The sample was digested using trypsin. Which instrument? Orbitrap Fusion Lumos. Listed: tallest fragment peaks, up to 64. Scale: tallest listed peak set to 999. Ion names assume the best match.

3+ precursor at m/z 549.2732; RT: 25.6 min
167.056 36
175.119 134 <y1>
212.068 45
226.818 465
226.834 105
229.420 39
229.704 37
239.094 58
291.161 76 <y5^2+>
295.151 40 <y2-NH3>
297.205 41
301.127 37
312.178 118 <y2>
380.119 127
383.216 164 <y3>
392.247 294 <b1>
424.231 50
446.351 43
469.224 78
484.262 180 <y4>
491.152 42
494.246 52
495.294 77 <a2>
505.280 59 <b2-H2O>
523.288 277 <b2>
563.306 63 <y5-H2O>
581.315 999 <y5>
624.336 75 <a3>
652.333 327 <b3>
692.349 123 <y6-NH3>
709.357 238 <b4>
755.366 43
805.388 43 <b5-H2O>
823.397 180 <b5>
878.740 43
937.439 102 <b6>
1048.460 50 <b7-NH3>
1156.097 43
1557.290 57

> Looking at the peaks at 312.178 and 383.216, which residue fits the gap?
Peak-to-peak difference 71.038; matches alanine (A), residue mass 71.037.

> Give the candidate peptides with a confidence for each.
(tmtpro)-SMEGNNQPTAHR 0.99

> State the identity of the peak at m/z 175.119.
m/z 175.119 = y1; the last residue (R), charge 1+.

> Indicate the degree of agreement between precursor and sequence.
Theory gives m/z 549.2727; the error is then +0.9 ppm.

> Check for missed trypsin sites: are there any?
There are none.

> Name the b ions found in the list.
b1, b2, b3, b4, b5 and b6.